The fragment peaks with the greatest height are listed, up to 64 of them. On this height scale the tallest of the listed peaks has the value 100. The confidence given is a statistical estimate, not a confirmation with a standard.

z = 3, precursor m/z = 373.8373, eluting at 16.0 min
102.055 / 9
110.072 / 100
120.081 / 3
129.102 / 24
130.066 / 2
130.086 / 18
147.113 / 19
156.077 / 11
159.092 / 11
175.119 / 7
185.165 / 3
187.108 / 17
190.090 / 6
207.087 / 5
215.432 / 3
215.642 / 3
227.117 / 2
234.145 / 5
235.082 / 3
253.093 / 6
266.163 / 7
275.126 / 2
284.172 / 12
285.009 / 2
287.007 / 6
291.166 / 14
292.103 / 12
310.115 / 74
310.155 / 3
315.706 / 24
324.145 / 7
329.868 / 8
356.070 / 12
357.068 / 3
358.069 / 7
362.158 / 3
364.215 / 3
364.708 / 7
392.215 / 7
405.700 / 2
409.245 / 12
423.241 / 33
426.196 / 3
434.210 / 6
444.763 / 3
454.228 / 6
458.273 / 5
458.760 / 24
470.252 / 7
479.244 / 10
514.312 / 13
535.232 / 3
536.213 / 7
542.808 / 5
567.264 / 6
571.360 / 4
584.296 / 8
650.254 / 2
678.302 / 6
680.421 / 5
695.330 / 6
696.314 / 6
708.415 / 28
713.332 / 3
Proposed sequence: HN(deam)GPENWHK
Confidence: very strong, 99%
Also possible: none found
Modifications: deamidation on N2
Molecular formula: C49H66N16O15
Calculated mass: 1118.4894 Da
Backbone bonds with an ion: 7 of 8
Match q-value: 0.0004
Labelled peaks: 102.06 [imm(E)], 110.07 [imm(H)], 129.10 [y1-18], 130.09 [y1-17], 147.11 [y1], 159.09 [imm(W)], 227.12 [y3-17^2], 235.08 [b2-18], 253.09 [b2], 266.16 [y2-18], 284.17 [y2], 292.10 [b3-18], 310.12 [b3], 324.15 [int(WH)], 405.70 [y6^2], 434.21 [y7^2], 470.25 [y3], 536.21 [b5], 567.26 [y4-17], 584.30 [y4], 650.25 [b6], 695.33 [y5-18], 696.31 [y5-17], 713.33 [y5]

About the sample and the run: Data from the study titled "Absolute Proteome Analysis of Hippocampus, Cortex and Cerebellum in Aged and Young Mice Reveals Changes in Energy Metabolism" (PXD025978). The sample was obtained from Mus musculus. Conditions of this sample: strain: C57BL/10J; extract: SDS lysate, MED FASP LysC and trypsin digest. The digest was prepared with trypsin. Instrument: Q Exactive HF; fragmentation: HCD.